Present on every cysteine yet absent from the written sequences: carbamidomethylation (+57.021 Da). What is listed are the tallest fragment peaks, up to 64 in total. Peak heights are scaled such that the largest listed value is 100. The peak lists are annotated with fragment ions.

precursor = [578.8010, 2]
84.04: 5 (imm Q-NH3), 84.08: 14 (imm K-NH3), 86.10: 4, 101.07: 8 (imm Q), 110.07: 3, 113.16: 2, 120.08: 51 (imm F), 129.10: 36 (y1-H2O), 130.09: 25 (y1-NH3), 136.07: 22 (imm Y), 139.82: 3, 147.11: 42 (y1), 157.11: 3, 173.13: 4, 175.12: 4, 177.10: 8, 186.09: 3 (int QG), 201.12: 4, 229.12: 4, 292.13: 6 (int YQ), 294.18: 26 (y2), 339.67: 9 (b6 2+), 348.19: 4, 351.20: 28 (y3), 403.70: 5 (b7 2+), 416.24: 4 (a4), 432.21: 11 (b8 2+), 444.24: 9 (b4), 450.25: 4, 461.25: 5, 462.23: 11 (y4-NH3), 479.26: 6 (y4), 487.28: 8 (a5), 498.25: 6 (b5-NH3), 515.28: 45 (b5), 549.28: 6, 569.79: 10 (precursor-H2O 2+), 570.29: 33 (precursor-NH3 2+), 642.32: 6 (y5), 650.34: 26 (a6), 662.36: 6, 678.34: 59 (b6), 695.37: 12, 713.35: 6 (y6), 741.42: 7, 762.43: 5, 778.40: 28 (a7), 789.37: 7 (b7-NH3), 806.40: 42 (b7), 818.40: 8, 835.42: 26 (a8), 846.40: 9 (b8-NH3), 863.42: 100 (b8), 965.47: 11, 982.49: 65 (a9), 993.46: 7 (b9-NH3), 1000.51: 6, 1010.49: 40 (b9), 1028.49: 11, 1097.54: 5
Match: RGVMAYQGFK, probability 99%
Elemental formula: C52H81N15O13S; Monoisotopic mass: 1155.5859 Da; Matched intensity: 87%; Cleavages seen: 6 of 9; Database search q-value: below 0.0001; Source protein: Alveolin domain containing intermediate filament IMC3 (ALV3, A0A125YIN2); Location: 443-452; Protein's organism: Toxoplasma gondii; Measured neutral mass: 1155.587 Da

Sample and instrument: The sample originates from Toxoplasma gondii ME49. Sample conditions: strain: ME49; extract: in-gel tryptic digest. Enzymatic digestion was performed using trypsin. Acquisition was done on Orbitrap Eclipse.